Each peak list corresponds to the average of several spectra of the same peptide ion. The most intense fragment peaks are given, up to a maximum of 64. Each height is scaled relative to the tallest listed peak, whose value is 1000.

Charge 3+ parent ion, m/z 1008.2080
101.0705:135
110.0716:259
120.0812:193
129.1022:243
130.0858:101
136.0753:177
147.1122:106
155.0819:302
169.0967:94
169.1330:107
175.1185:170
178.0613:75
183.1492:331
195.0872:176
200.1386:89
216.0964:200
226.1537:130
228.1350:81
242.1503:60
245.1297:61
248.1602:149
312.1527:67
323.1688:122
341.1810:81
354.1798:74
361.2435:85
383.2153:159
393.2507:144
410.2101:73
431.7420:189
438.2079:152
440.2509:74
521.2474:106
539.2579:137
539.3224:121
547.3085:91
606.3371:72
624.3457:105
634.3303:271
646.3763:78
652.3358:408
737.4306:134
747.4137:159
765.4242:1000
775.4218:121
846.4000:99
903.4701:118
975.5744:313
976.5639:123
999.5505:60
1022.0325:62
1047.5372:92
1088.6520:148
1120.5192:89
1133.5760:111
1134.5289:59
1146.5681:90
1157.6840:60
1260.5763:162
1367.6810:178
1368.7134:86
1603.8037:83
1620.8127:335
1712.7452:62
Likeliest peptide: GHSGVTILPLLSQVPGVSFTEQEVADLTK (confidence 99%)
Mods: none
Elemental formula: C135H220N34O44
Calculated monoisotopic mass: 3021.6023 Da
Matched intensity: 73%
Backbone bonds with an ion: 18 of 28
From protein: Malate dehydrogenase (mdh, P61889)
Protein's organism: Escherichia coli
Order not fixed by the main ion series: G1-H2, S3-V5, S12-V14, P15-V17, S18-F19, T20-E21, A25-D26
Ions assigned:
101.0705:135 immonium Q
110.0716:259 immonium H
120.0812:193 immonium F
129.1022:243 y1-18
130.0858:101 y1-17
136.0753:177 ?
147.1122:106 y1
155.0819:302 int. PG
169.0967:94 ?
169.1330:107 ?
175.1185:170 ?
178.0613:75 ?
183.1492:331 ?
195.0872:176 b2
200.1386:89 int. QV-28
216.0964:200 int. SQ
226.1537:130 ?
228.1350:81 int. QV
242.1503:60 ?
245.1297:61 ?
248.1602:149 y2
312.1527:67 ?
323.1688:122 ?
341.1810:81 int. PGVS
354.1798:74 ?
361.2435:85 y3
383.2153:159 b8^2
393.2507:144 ?
410.2101:73 a5
431.7420:189 b9^2
438.2079:152 b5
440.2509:74 ?
521.2474:106 b6-18
539.2579:137 b6
539.3224:121 int. PLLSQ
547.3085:91 y5
606.3371:72 ?
624.3457:105 a7
634.3303:271 b7-18
646.3763:78 y6
652.3358:408 b7
737.4306:134 a8
747.4137:159 b8-18
765.4242:1000 b8
775.4218:121 y7
846.4000:99 ?
903.4701:118 y8
975.5744:313 b10
976.5639:123 b10 13C
999.5505:60 ?
1022.0325:62 ?
1047.5372:92 ?
1088.6520:148 b11
1120.5192:89 ?
1133.5760:111 y10
1134.5289:59 ?
1146.5681:90 ?
1157.6840:60 b12-18
1260.5763:162 ?
1367.6810:178 y12
1368.7134:86 ?
1603.8037:83 y15-17
1620.8127:335 y15
1712.7452:62 ?

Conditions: The sample is from Escherichia coli. The technique used to fragment the peptides was HCD.